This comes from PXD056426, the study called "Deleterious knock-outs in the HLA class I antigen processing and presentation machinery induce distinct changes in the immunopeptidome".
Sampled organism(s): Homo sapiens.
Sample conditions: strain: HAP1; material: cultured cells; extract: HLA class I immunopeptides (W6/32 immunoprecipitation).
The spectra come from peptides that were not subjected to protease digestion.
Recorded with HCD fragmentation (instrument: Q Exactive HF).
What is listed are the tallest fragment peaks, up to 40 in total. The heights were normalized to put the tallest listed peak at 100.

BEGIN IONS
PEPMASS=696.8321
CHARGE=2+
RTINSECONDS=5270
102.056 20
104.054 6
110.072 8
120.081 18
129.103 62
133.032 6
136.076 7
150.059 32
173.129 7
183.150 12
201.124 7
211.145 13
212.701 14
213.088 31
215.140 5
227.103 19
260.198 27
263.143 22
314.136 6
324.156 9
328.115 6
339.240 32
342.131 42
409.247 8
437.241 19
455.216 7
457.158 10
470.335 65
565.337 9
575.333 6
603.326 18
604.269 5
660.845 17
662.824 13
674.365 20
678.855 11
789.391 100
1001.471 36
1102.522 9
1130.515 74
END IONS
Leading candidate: REFGIADPDEIM [secure, 99%]
Modified residues: none | Molecular formula: C60H93N15O21S | Calculated monoisotopic mass: 1391.6391 Da | Precursor mass error: +7.6 ppm | Matched intensity: 51% | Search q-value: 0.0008 | Species: Homo sapiens | Measured neutral mass: 1391.650 Da | Residues whose order the peaks leave open: R1-I5, P8-D9
Fragment ions:
| m/z | ion |
|---|---|
| 789.391 | b7 |
| 1130.515 | b10 |
| 342.131 | internal PDE |
| 1001.471 | b9 |
| 150.059 | y1 |
| 263.143 | y2 |
| 102.056 | imm(E) |
| 674.365 | b6 |
| 120.081 | imm(F) |
| 603.326 | b5 |
| 457.158 | internal DPDE |
| 1102.522 | a10 |
| 455.216 | internal PDEI |
| 328.115 | internal DPD |
| 104.054 | imm(M) |
| 575.333 | a5 |
| 604.269 | y5 |